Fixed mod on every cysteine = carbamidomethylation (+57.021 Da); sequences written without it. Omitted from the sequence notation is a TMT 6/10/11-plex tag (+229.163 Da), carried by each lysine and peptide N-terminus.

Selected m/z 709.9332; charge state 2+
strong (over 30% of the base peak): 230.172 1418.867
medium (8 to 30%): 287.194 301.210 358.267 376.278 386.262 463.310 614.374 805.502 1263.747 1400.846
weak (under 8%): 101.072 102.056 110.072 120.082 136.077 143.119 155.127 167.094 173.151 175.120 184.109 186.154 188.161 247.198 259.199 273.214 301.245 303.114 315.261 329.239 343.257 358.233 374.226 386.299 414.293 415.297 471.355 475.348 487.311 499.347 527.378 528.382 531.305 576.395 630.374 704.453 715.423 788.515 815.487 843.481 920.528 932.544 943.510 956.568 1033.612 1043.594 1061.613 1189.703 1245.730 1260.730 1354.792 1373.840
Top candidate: GVIDTQLSK
Confidence in the match: 99%
Lower-ranked matches: n/a
PTMs: only the fixed ones
Elemental formula: C57[13C]8H113N13[15N]2O19
Bonds covered: 8 of 8
From protein: Glutathione S-transferase (H16_A1090, Q0KCP0)
Position in protein: 141-149
Measured neutral mass: 1417.852 Da
Termini: one end was not made by the enzyme
Annotated peaks: 376.278 is y1; 463.310 is y2; 576.395 is y3; 704.453 is y4; 805.502 is y5; 920.528 is y6; 1033.612 is y7; 287.194 is b1; 386.262 is b2; 499.347 is b3; 614.374 is b4; 715.423 is b5; 843.481 is b6; 956.568 is b7; 1043.594 is b8; 259.199 is a1; 358.267 is a2; 471.355 is a3; 815.487 is a6; 1418.867 is p; 101.072 is imm(Q); 230.172 is whole tag

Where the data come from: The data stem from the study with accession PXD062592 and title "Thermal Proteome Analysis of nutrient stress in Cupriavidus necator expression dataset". Sample organism: Cupriavidus necator H16. Experimental condition: strain: H16; material: cells. Digestion of the proteins employed trypsin. The mass spectrometer was Q Exactive. Fragments with a clear isotope pattern were recalculated as singly charged ions.